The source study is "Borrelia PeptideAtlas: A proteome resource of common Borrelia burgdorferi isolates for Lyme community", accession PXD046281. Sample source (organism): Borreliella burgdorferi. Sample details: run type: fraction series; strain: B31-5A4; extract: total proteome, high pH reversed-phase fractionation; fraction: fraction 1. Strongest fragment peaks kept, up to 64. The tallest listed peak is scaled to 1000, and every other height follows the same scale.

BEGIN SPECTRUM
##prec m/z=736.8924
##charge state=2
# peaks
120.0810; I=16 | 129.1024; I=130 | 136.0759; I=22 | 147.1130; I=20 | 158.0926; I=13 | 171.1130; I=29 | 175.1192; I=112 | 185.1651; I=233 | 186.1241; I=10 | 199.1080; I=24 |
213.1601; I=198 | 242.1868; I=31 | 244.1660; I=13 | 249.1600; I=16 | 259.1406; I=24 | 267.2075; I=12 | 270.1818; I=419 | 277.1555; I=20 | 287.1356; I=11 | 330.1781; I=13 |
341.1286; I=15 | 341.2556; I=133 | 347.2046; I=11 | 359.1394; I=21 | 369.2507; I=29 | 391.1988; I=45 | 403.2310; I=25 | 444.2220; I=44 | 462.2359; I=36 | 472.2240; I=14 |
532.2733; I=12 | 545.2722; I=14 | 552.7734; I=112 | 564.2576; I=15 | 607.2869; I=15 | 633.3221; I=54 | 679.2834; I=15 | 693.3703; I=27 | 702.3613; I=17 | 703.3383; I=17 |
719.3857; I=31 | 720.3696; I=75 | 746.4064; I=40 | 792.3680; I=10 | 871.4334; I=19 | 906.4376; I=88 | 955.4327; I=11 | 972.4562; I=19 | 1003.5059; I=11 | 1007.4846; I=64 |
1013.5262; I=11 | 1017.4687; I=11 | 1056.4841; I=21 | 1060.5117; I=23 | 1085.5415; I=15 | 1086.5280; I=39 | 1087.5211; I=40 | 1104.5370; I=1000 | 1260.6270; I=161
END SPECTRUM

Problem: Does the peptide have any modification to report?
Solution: Yes, namely carbamidomethylation on C7.

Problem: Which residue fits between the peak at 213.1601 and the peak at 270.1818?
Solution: They sit 57.0217 apart, and that matches glycine (G) (residue mass 57.0215).

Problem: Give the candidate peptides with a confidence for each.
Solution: VIGVPTC[+57.0215]ITEVER
Certainty: 99%

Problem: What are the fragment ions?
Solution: 1104.5370 y9, 270.1818 b3, 185.1651 a2, 213.1601 b2, 1260.6270 y11, 341.2556 a4, 175.1192 y1, 552.7734 y9^2, 906.4376 y7, 1007.4846 y8, 633.3221 y5, 746.4064 y6, 1087.5211 y9-NH3, 1086.5280 y9-H2O, 242.1868 a3, 369.2507 b4, 171.1130 internal IG, 403.2310 y3, 199.1080 internal PT, 359.1394 internal PTC[+57.0215], 341.1286 internal PTC[+57.0215]-H2O, 472.2240 internal PTC[+57.0215]I, 158.0926 y1-NH3, 532.2733 y4, 287.1356 y2-NH3

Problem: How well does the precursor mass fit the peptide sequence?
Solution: With a calculated m/z of 736.8925, the error comes to -0.1 ppm.